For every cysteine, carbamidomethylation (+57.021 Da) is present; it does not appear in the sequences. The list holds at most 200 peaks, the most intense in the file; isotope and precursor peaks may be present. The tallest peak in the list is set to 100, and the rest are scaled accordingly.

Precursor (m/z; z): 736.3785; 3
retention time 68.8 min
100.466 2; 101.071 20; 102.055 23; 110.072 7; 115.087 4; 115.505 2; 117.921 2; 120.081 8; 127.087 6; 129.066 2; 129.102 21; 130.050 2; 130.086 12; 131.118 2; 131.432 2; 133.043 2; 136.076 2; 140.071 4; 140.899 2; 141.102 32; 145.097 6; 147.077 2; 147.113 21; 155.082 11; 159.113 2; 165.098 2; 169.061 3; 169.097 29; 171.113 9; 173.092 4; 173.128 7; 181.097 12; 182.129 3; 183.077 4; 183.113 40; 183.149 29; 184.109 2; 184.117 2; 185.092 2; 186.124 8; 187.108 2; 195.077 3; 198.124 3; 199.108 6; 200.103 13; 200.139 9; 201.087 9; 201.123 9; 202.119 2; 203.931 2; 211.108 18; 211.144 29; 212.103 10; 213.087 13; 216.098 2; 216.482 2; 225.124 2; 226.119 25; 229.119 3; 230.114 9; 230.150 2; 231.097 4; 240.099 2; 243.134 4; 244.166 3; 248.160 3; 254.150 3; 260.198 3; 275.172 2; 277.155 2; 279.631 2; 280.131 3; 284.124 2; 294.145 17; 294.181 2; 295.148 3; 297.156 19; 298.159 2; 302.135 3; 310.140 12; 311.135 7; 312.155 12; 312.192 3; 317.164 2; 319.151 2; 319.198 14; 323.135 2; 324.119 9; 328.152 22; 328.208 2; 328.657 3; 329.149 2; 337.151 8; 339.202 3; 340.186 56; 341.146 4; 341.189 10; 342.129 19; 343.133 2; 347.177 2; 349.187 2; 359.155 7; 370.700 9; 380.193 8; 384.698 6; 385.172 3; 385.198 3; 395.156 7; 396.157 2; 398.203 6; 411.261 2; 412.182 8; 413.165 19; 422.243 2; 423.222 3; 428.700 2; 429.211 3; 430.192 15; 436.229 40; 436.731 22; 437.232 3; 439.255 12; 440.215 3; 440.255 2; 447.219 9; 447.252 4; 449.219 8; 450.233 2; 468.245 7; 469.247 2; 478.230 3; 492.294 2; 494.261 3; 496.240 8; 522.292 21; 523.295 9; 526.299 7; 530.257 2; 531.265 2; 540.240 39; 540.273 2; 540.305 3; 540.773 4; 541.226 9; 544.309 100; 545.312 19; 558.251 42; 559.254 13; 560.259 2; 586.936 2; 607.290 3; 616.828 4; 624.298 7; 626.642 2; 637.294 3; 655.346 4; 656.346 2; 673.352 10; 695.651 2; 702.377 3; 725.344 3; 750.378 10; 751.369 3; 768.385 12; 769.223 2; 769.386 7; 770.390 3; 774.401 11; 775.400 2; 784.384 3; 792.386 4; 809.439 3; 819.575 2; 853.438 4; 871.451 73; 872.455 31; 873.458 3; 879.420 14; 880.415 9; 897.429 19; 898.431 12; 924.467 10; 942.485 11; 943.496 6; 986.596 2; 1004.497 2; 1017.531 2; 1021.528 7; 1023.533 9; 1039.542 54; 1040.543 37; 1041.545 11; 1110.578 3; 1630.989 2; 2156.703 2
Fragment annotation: 101.07: a1, 102.06: Imm-E, 129.10: y1-18, 130.09: y1-17, 141.10: internal AP-28, 145.10: internal TA-28, 147.11: y1, 155.08: internal TA-18, 169.10: internal AP, 171.11: internal PT-28, 173.09: internal TA, 173.13: internal VT-28, 181.10: internal PT-18, 183.08: internal EA-18, 183.11: internal VT-18, 183.15: internal PL-28, 184.12: internal VT-18 M+1, 198.12: internal QP-28, 199.11: internal PT, 200.10: internal AQ, 201.09: internal EA, 201.12: internal VT, 202.12: a2, 211.11: internal EV-18, 211.14: internal PL, 212.10: b2-18, 213.09: b2-17, 225.12: internal LE-18, 226.12: internal QP, 229.12: internal EV, 230.11: b2, 230.15: y2-18, 231.10: internal TE, 243.13: internal LE, 248.16: y2, 284.12: internal TEA-18, 297.16: internal AQP, 298.16: internal AQP M+1, 302.14: internal TEA, 310.14: internal PTE-18, 319.20: y3, 328.15: internal PTE, 339.20: internal QPL, 340.19: internal PLE, 341.15: b3-18, 341.19: internal PLE M+1, 342.13: b3-17, 343.13: b3-17 M+1, 359.16: b3, 398.20: internal PQAT, 412.18: b4-18, 413.17: b4-17, 430.19: b4, 436.23: y8(2+), 436.73: y8(2+) M+1, 437.23: y8(2+) M+2, 439.26: internal PLEV, 440.26: internal PLEV M+1, 447.25: y4, 468.25: internal QPLE, 469.25: internal QPLE M+1, 496.24: internal PAPTE, 526.30: y5-18, 530.26: a5, 540.24: b5-18, 540.31: internal PLEVT, 541.23: b5-17, 544.31: y5, 545.31: y5 M+1, 558.25: b5, 559.25: b5 M+1, 560.26: b5 M+2, 624.30: internal PTEPQA, 637.29: b6-18, 655.35: y6-18, 656.35: y6-18 M+1, 673.35: y6, 750.38: b7-18, 751.37: b7-17, 768.39: b7, 769.39: b7 M+1, 770.39: b7 M+2, 774.40: y7, 775.40: y7 M+1, 853.44: y8-18, 871.45: y8, 872.46: y8 M+1, 873.46: y8 M+2, 879.42: b8-18, 897.43: b8, 898.43: b8 M+1, 942.49: y9, 943.50: y9 M+1, 1021.53: y10-18, 1039.54: y10, 1040.54: y10 M+1, 1041.55: y10 M+2, 1110.58: y11
Proposed peptide: QTEAQPLEVTAPAPTEPQATK
Conf.: 0.99
Lower-ranked matches: nothing close
PTMs: none; Molecular formula: C95H155N25O35; Monoisotopic mass: 2206.1117 Da; Matched intensity: 78%; Cleavages seen: 17 of 20; Species: Mus musculus; Order taken from the database: Q1-T2, P6-L7, V9-T10

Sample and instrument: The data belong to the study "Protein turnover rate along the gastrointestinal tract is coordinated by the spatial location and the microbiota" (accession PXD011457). The sample was obtained from Mus musculus. Recorded for this sample: fraction: SAX fraction pH 11. Digest: trypsin. The fragmentation method was HCD.